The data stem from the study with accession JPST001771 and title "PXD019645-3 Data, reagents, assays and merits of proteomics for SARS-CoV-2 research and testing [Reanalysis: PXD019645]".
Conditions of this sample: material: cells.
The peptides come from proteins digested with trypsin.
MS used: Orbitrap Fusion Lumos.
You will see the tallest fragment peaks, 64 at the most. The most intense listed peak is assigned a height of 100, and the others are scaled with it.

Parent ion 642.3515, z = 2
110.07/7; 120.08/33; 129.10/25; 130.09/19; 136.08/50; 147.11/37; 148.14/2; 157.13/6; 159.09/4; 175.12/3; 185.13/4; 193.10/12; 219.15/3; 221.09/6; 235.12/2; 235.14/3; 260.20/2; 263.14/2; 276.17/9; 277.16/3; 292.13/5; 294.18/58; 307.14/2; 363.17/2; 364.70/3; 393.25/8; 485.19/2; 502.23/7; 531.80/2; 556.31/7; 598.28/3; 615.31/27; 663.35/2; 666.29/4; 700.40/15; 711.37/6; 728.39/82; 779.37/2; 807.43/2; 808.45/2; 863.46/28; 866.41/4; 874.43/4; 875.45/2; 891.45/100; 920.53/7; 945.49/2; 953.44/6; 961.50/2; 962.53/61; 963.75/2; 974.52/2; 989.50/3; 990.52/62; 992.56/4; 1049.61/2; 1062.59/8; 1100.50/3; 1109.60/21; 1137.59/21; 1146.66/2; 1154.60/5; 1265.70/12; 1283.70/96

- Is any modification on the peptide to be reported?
  No, nothing to report.

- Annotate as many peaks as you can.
  891.45 = b7+ | 1283.70 = precursor+ | 728.39 = b6+ | 990.52 = b8+ | 962.53 = a8+ | 294.18 = y2+ | 136.08 = Imm-Y | 147.11 = y1+ | 120.08 = Imm-F | 863.46 = a7+ | 615.31 = b5+ | 129.10 = y1-H2O+ | 1109.60 = a9+ | 1137.59 = b9+ | 130.09 = y1-NH3+ | 700.40 = a6+ | 276.17 = y2-H2O+ | 393.25 = y3+ | 502.23 = b4+ | 556.31 = y4+ | 711.37 = b6-NH3+ | 874.43 = b7-NH3+ | 598.28 = b5-NH3+ | 364.70 = b6++ | 235.14 = int(YV-CO) | 277.16 = y2-NH3+ | 263.14 = int(YV) | 485.19 = b4-NH3+

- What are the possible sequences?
  RESELIYVFK (0.99)

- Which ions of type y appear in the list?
  y1, y2, y3 and y4.

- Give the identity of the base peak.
  Peak m/z 891.45 -> b7+: the first 7 residues (RESELIY), charge 1+.